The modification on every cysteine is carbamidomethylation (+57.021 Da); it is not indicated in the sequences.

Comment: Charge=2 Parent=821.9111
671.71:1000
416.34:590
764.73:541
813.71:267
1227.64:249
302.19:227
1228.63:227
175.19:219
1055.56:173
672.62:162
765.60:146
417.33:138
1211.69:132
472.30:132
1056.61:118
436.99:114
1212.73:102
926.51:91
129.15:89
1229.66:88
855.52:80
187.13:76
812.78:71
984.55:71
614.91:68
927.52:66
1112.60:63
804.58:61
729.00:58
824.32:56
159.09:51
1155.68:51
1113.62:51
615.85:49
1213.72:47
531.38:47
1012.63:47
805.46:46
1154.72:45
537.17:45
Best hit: DADIGVAEANRDAGIR
ID confidence: firm, 99%
Modifications: none
Theoretical neutral mass: 1641.8071 Da
Source protein: Band 7 domain-containing protein (A0A913WYE1)
Organism: Exaiptasia diaphana
Observed mass: 1641.808 Da
Order not fixed by the main ion series: V6-E8, A9-R11, A13-I15
Assigned peaks: 159.09 is a2, 175.19 is y1, 187.13 is b2, 302.19 is b3, 416.34 is y4, 417.33 is y4 13C, 436.99 is y8^2, 472.30 is b5, 531.38 is y5, 614.91 is y12^2, 671.71 is y13^2, 729.00 is y14^2, 764.73 is y15^2, 824.32 is b9-18, 855.52 is y8-17, 984.55 is y9-17, 1055.56 is y10-17, 1056.61 is y10-17 13C, 1112.60 is b11, 1113.62 is b11 13C, 1154.72 is y11-17, 1211.69 is y12-17, 1212.73 is y12-17 13C, 1227.64 is b12

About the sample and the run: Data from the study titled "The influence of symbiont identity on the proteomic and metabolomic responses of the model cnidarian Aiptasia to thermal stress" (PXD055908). The sample derives from Exaiptasia diaphana. Sample conditions: material: host tissue fraction (symbionts removed). Protein digestion was performed with trypsin. Measured on Orbitrap Fusion Lumos (HCD). Fragments were measured at unit resolution, so match them within 0.5 m/z.